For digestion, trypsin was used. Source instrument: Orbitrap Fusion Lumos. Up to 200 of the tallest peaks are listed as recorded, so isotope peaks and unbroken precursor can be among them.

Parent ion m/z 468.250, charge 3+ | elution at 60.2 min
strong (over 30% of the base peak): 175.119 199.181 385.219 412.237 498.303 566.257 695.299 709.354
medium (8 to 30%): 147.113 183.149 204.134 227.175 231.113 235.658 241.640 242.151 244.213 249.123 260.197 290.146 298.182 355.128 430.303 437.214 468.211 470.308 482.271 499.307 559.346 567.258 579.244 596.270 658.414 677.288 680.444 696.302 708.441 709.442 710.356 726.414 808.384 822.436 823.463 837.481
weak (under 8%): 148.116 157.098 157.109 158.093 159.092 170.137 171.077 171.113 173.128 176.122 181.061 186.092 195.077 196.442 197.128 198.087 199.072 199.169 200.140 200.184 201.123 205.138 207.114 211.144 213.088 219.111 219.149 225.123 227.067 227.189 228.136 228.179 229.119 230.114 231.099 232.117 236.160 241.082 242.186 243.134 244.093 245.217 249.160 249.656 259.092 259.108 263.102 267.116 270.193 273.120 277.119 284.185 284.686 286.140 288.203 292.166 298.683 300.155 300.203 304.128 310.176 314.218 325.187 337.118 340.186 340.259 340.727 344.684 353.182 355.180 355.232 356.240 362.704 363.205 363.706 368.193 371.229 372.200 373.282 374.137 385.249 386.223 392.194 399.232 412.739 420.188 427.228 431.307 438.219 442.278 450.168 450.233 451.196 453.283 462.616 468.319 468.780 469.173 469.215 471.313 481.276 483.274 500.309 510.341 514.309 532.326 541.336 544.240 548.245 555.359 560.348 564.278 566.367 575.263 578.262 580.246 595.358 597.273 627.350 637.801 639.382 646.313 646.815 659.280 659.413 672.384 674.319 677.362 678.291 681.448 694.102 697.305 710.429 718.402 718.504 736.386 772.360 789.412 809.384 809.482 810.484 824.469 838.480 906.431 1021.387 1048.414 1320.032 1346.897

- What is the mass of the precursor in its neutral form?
  1401.728 Da, the result of (m/z minus 1.00728) times 3.

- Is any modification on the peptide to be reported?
  No reportable modification.

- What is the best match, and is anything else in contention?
  LRDIPLEEFDR (99%)

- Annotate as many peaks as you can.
  175.119 (y1), 290.146 (y2), 437.214 (y3), 219.111 (y3++), 566.257 (y4), 695.299 (y5), 808.384 (y6), 270.193 (b2), 385.219 (b3), 498.303 (b4), 249.656 (b4++), 595.358 (b5), 298.182 (b5++), 708.441 (b6), 837.481 (b7), 157.109 (y1-H2O), 158.093 (y1-NH3), 273.120 (y2-NH3), 420.188 (y3-NH3), 548.245 (y4-H2O), 677.288 (y5-H2O), 368.193 (b3-NH3), 481.276 (b4-NH3), 470.308 (a4), 680.444 (a6), 340.186 (internal PLE), 482.271 (internal RDIP), 176.122 (y1 isotope), 298.683 (b5++ isotope), 386.223 (b3 isotope), 438.219 (y3 isotope), 471.313 (a4 isotope), 483.274 (internal RDIP isotope), 499.307 (b4 isotope), 500.309 (b4 2nd isotope), 567.258 (y4 isotope), 678.291 (y5-H2O isotope), 681.448 (a6 isotope), 696.302 (y5 isotope), 697.305 (y5 2nd isotope), 709.442 (b6 isotope), 809.384 (y6 isotope), 838.480 (b7 isotope)
Probable second peptide in the scan: EFVEGILK, charge 2, m/z 467.77; its peaks: 147.113 (y1), 260.197 (y2), 277.119 (b2), 373.282 (y3), 430.303 (y4), 559.346 (y5), 658.414 (y6)